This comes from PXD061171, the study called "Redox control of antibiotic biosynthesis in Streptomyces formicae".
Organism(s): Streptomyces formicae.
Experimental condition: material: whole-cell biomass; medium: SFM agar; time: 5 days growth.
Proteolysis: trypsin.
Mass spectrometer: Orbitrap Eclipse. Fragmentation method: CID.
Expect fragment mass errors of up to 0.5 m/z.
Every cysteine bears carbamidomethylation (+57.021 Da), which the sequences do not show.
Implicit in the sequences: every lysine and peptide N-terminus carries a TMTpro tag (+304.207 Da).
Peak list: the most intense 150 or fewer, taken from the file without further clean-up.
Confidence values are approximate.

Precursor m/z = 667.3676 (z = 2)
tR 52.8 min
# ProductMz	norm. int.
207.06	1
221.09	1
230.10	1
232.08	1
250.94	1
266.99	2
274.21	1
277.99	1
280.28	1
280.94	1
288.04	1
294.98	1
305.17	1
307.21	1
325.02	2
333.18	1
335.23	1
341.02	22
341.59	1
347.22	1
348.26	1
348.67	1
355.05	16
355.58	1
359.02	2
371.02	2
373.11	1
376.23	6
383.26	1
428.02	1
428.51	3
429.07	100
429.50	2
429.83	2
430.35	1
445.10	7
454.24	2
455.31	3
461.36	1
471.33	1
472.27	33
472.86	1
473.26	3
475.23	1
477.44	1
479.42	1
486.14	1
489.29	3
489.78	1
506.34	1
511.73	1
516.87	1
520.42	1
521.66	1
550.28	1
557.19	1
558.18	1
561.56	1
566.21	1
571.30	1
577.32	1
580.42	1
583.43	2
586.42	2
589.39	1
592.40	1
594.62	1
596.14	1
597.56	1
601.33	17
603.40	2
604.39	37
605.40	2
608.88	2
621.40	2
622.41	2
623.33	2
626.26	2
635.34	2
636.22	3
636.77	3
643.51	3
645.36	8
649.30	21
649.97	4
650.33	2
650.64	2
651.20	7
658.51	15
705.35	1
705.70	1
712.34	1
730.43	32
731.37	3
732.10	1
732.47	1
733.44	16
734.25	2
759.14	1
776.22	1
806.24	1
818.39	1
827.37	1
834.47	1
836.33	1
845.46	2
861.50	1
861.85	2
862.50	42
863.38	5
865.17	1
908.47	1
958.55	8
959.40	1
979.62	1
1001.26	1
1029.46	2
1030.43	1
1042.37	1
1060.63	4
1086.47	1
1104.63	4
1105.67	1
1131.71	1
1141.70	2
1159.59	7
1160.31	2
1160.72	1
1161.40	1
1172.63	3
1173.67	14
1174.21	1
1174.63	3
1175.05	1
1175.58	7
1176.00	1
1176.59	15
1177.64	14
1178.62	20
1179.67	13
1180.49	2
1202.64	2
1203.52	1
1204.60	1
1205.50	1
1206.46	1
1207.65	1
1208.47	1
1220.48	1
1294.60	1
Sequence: ALDEEPTVR
Confidence: secure, 99%
Runners-up: none
Mods: only the fixed ones
Calculated mass: 1332.7210 Da
Share of listed intensity explained: 38%
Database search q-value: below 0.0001
From protein: Transcriptional regulator, TetR family (KY5_5366, A0A291QFX1)
Residues: 78-86
Residues the ladder does not order: P6-T7
Peaks accounted for: 376.23 b1 | 455.31 y4-NH3 | 472.27 y4 | 489.29 b2 | 583.43 y5-H2O | 586.42 b3-H2O | 601.33 y5 | 604.39 b3 | 605.40 b3 isotope | 658.51 prec-H2O++ | 730.43 y6 | 731.37 y6 isotope | 733.44 b4 | 734.25 b4 isotope | 845.46 y7 | 862.50 b5 | 863.38 b5 isotope | 958.55 y8 | 959.40 y8 isotope | 1060.63 b7 | 1159.59 b8